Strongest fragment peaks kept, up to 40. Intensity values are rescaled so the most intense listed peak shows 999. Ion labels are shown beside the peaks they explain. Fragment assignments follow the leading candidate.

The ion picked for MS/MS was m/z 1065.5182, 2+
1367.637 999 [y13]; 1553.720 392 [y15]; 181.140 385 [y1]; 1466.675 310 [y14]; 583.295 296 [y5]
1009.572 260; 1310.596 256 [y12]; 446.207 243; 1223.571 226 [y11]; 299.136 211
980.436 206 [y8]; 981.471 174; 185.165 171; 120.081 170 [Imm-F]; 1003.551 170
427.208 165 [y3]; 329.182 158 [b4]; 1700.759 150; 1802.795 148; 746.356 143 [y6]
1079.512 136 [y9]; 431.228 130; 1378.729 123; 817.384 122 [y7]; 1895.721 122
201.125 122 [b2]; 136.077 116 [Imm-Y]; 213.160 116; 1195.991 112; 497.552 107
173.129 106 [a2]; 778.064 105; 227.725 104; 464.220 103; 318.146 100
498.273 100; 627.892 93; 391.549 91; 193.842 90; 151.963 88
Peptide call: ISGATFSVGSGSVYAYGVMDR[Label:13C(6)]
Certainty: 0.99
Other contenders: -
Mods: a heavy SILAC label on R21
Molecular formula: C87[13C]6H142N24O31S
Calculated mass: 2129.0195 Da
Explained intensity: 58%
Bonds covered: 14 of 20
Precursor neutral mass: 2129.022 Da
Order taken from the database: I1-S2, G3-A4, T5-F6, G11-S12, G17-V18, M19-D20

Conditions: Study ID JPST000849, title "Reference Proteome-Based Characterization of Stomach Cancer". The sample comes from Homo sapiens. Recorded for this sample: strain: SNU-1; material: cells; health: stomach cancer; fraction: fraction 7. Digestion: trypsin. Data were collected with HCD fragmentation on Q Exactive.